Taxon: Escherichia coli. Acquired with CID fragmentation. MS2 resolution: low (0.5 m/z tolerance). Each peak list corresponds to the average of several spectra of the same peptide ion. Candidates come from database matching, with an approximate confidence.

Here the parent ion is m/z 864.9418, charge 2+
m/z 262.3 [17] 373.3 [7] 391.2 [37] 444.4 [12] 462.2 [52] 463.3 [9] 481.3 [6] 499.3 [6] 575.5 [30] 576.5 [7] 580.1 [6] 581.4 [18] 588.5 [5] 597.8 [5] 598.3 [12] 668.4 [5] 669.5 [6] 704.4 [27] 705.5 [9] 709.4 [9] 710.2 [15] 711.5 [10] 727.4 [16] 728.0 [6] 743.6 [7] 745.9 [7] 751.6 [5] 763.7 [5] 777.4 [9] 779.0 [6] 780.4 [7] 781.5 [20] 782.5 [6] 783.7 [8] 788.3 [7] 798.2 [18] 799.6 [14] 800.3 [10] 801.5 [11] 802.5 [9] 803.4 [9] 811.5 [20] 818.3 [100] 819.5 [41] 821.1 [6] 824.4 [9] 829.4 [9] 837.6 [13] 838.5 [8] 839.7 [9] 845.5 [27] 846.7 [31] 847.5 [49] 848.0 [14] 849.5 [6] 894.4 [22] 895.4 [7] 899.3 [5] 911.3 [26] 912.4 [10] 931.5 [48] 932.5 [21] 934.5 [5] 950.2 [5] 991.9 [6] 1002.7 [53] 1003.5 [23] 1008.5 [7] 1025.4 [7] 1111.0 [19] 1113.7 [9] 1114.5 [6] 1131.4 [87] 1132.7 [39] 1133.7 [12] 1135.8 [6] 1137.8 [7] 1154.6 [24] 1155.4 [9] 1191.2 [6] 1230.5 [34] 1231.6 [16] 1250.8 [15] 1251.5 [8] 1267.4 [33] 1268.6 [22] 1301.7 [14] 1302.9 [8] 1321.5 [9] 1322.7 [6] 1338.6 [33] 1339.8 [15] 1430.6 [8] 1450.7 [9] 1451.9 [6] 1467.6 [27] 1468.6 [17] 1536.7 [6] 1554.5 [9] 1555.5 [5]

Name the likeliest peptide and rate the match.
LNAEAVEALNELAESR
Certainty: firm

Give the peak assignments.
{"262.3": "y2 +SR", "391.2": "y3 +E", "462.2": "y4 +A", "575.5": "y5 +L", "704.4": "y6 +E", "818.3": "y7 +N", "931.5": "y8 +L", "1002.7": "y9 +A", "1131.4": "y10 +E", "1230.5": "y11 +V", "1301.7": "y12 +A", "1430.6": "y13 +E", "751.6": "y14++ +A", "499.3": "b5", "598.3": "b6 +V", "727.4": "b7 +E", "798.2": "b8 +A", "911.3": "b9 +L", "1025.4": "b10 +N", "1154.6": "b11 +E", "1267.4": "b12 +L", "1338.6": "b13 +A", "1467.6": "b14 +E", "800.3": "y7-H2O", "481.3": "b5-H2O", "580.1": "b6-H2O", "581.4": "b6-NH3", "709.4": "b7-H2O", "710.2": "b7-NH3", "780.4": "b8-H2O", "894.4": "b9-NH3", "1008.5": "b10-NH3", "1321.5": "b13-NH3", "1450.7": "b14-NH3", "1536.7": "b15-H2O", "463.3": "y4 isotope", "576.5": "y5 isotope", "705.5": "y6 isotope", "895.4": "b9-NH3 isotope", "912.4": "b9 isotope", "932.5": "y8 isotope", "1155.4": "b11 isotope", "1231.6": "y11 isotope", "1268.6": "b12 isotope", "1322.7": "b13-NH3 isotope", "1468.6": "b14 isotope"}